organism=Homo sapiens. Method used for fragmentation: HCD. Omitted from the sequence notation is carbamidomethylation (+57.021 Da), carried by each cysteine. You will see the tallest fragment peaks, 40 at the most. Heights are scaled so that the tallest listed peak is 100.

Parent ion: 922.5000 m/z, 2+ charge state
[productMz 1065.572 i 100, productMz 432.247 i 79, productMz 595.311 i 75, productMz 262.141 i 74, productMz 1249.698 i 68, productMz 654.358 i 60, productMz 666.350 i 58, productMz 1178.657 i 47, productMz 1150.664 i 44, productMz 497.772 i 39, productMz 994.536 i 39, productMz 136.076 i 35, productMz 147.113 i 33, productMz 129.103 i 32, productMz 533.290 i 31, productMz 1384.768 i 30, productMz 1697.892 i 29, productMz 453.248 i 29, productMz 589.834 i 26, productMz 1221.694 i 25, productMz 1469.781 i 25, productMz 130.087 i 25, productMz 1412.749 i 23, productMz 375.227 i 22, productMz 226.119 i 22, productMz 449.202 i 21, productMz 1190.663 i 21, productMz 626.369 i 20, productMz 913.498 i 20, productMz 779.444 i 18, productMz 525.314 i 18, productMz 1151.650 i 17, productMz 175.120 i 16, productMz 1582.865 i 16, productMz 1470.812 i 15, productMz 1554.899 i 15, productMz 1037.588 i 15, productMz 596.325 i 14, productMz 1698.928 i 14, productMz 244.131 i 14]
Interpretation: [Acetyl]-RVINEPTAAALAYGLDK, probability 0.99
Modified residues: acetylation on the N-terminus; Elemental formula: C82H134N22O26; Cleavages seen: 10 of 16; Protein: Stress-70 protein, mitochondrial (HSPA9, P38646); Residues: 218-234; Species: Homo sapiens
Interpreted peaks: 129.103 y1-H2O | 130.087 y1-NH3 | 136.076 imm(Y) | 147.113 y1 | 244.131 y2-H2O | 262.141 y2 | 375.227 y3 | 432.247 y4 | 449.202 internal YGLD | 453.248 b8-H2O++ | 497.772 b9++ | 525.314 b4 | 533.290 b10++ | 589.834 b11++ | 595.311 y5 | 626.369 a5 | 654.358 b5 | 666.350 y6 | 913.498 precursor-H2O++ | 994.536 b9 | 1065.572 b10 | 1150.664 a11 | 1178.657 b11 | 1221.694 a12 | 1249.698 b12 | 1384.768 a13 | 1412.749 b13 | 1469.781 b14 | 1582.865 b15 | 1697.892 b16